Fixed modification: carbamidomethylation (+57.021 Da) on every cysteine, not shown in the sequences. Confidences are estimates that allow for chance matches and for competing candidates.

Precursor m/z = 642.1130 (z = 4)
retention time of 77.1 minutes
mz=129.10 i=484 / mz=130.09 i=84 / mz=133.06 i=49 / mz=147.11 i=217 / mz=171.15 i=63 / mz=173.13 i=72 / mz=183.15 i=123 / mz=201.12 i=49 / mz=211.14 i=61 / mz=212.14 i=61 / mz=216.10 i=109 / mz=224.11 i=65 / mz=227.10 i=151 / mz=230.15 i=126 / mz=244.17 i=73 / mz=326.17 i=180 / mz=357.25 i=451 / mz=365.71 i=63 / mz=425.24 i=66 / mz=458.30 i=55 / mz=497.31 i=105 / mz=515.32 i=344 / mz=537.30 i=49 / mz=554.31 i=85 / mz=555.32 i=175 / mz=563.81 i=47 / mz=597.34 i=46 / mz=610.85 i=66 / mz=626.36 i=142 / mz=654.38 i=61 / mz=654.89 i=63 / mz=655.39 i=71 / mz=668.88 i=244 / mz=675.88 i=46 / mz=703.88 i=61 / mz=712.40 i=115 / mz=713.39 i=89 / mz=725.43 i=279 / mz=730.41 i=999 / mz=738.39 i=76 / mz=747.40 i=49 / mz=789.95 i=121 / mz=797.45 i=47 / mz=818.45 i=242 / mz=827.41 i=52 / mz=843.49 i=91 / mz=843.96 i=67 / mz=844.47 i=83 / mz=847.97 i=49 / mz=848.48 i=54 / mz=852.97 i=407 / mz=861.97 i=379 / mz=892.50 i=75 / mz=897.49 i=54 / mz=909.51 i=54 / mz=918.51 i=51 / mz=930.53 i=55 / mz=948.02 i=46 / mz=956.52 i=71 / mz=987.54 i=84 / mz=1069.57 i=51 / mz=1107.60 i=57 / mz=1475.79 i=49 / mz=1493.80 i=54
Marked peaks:
| m/z | ion |
|---|---|
| 129.10 | y1-H2O+ |
| 130.09 | y1-NH3+ |
| 147.11 | y1+ |
| 173.13 | int SI-CO |
| 183.15 | int PI-CO |
| 201.12 | int SI |
| 211.14 | int PI |
| 212.14 | b2-H2O+ |
| 216.10 | int QS |
| 227.10 | int PE |
| 230.15 | b2+ |
| 326.17 | int PEV |
| 357.25 | y3+ |
| 365.71 | y7++ |
| 425.24 | int PEVV |
| 458.30 | y4+ |
| 497.31 | y5-H2O+ |
| 515.32 | y5+ |
| 537.30 | b5-H2O+ |
| 555.32 | b5+ |
| 563.81 | b10++ |
| 626.36 | y6-NH3+ |
| 654.38 | b6+ |
| 668.88 | b12++ |
| 712.40 | y7-H2O+ |
| 713.39 | y7-NH3+ |
| 725.43 | b13++ |
| 730.41 | y7+ |
| 789.95 | b14++ |
| 818.45 | b15++ |
| 843.49 | y8+ |
| 852.97 | b16-H2O++ |
| 861.97 | b16++ |
| 892.50 | y17++ |
| 909.51 | b17-H2O++ |
| 918.51 | b17++ |
| 930.53 | y9+ |
| 948.02 | y18-NH3++ |
| 956.52 | y18++ |
| 987.54 | y10+ |
Peptide matches:
1) KTPEVVQSTRPIIEGSISQGTPIK (99%)
Modified residues: none | Molecular formula: C112H193N31O37 | Calculated monoisotopic mass: 2564.4174 Da | Bonds covered: 15 of 23 | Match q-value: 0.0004

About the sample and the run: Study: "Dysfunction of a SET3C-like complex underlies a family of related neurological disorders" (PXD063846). In terms of species, the sample is from Mus musculus. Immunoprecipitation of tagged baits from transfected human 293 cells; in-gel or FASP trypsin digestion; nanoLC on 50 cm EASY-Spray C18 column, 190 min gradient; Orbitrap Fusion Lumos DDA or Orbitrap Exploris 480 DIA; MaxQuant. Protein cleavage by trypsin. Method used for fragmentation: HCD.